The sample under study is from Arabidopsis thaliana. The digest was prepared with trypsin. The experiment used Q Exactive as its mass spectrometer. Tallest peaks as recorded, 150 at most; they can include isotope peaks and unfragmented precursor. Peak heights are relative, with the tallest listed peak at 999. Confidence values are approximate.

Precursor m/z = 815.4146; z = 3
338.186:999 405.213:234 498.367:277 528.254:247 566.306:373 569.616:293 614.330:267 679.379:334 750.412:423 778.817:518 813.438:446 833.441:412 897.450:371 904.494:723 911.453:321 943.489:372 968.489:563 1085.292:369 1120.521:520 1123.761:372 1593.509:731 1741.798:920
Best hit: LYQEADVPGLYNLAM(ox)AIIDYR (0.90)
Calculated monoisotopic mass: 2443.2093 Da
Backbone bonds with an ion: 6 of 20
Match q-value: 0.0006
Measured neutral mass: 2443.222 Da
Stretches of unproven order: L1-Q3, E4-L13, I17-D19, Y20-R21
Annotation:
338.186: y2
679.379: y5
750.412: y6
897.450: y7
968.489: y8
405.213: b3
904.494: y8-CH4SO